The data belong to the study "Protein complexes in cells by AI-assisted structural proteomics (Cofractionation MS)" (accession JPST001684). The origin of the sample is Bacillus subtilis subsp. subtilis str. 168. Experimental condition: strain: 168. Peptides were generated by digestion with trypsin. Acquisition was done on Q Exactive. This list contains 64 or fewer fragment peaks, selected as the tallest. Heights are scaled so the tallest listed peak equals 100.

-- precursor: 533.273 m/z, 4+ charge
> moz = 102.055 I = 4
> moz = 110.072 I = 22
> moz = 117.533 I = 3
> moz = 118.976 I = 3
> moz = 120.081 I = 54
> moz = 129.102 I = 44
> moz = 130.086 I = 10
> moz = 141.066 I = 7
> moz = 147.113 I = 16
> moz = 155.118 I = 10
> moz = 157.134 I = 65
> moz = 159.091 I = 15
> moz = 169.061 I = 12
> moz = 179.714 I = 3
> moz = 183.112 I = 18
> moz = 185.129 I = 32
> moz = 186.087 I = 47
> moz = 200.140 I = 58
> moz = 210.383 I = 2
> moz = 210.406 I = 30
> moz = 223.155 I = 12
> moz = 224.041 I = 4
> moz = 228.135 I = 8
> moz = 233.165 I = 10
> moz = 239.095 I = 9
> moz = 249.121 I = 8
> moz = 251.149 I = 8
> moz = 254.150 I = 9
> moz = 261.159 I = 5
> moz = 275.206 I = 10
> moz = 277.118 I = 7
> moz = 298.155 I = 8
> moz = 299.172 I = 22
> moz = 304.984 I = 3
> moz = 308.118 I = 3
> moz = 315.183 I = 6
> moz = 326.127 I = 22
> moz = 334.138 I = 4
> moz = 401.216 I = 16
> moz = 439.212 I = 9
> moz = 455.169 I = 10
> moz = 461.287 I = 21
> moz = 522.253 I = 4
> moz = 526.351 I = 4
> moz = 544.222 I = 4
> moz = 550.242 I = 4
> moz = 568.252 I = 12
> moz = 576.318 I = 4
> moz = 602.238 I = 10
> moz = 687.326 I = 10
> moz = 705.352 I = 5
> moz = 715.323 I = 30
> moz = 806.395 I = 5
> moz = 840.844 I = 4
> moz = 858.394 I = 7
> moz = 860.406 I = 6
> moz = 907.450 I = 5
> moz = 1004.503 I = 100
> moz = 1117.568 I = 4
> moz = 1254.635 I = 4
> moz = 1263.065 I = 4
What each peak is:
ion	m/z
immonium E	102.055
immonium H	110.072
immonium F	120.081
y1-H2O	129.102
y1-NH3	130.086
y1	147.113
a2	157.134
immonium W	159.091
b2	185.129
AN internal	186.087
NL-CO internal	200.140
HI-CO internal	223.155
NL internal	228.135
LF-CO internal	233.165
FE-CO internal	249.121
HI internal	251.149
LF internal	261.159
y2	275.206
FE internal	277.118
b3	299.172
WK internal	315.183
GMH internal	326.127
FEG internal	334.138
GMHI internal	439.212
EGMH internal	455.169
y3	461.287
PTTED internal	544.222
y4	576.318
y5	705.352
y6	806.395
y7	907.450
y8	1004.503
y9	1117.568
y10	1254.635
Candidates, best first:
#1 IANLFEGMHIPTTEDWKK | 99%
Formula: C97H148N24O28S
Monoisotopic mass: 2129.0616 Da
Matched intensity: 74%
Backbone bonds with an ion: 12 of 17
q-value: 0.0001
Protein: Ribonucleoside-diphosphate reductase subunit alpha (nrdE, P50620)
Neutral mass: 2129.063 Da